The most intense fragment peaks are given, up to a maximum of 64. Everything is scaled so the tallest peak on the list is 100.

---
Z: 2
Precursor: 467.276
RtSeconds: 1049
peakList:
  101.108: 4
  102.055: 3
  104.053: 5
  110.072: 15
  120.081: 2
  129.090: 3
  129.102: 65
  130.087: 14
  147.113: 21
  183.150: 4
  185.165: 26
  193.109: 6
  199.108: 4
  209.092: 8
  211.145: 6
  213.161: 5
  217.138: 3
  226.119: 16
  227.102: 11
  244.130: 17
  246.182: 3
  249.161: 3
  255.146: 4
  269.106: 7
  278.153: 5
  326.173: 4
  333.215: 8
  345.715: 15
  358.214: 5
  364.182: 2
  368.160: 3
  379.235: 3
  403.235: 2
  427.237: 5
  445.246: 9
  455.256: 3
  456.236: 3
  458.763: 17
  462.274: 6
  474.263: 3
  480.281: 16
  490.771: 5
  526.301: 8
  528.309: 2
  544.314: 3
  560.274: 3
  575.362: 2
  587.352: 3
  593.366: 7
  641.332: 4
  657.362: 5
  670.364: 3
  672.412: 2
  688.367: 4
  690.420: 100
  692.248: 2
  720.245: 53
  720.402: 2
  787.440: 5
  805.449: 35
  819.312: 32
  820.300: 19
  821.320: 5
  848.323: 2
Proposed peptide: KDPIFSVK (99%)
Modified residues: none
Molecular formula: C44H72N10O12
Taxon: Methanococcus maripaludis
Neutral mass: 932.537 Da
Order not fixed by the main ion series: none
Annotated peaks: [(101.108, "a1"), (120.081, "imm(F)"), (129.102, "y1-H2O"), (130.087, "y1-NH3"), (147.113, "y1"), (183.150, "int. PI-CO"), (211.145, "int. PI"), (226.119, "b2-H2O"), (227.102, "b2-NH3"), (244.130, "b2"), (246.182, "y2"), (326.173, "int. DPI"), (333.215, "y3"), (345.715, "y6(2+)"), (358.214, "int. PIF"), (445.246, "int. PIFS"), (458.763, "precursor-NH3(2+)"), (462.274, "y4-H2O"), (480.281, "y4"), (544.314, "int. PIFSV"), (575.362, "y5-H2O"), (593.366, "y5"), (670.364, "b6-H2O"), (672.412, "y6-H2O"), (688.367, "b6"), (690.420, "y6"), (787.440, "b7"), (805.449, "y7")]

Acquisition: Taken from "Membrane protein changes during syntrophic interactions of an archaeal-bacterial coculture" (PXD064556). The study covers Nitratidesulfovibrio vulgaris str. Hildenborough and Methanococcus maripaludis S2. The sample: treatment: monoculture; material: whole cells; medium: CCMA medium, anaerobic, 37 °C; time: stationary phase. Protein digestion was performed with trypsin. MS/MS on Orbitrap Exploris 480, fragmentation by HCD.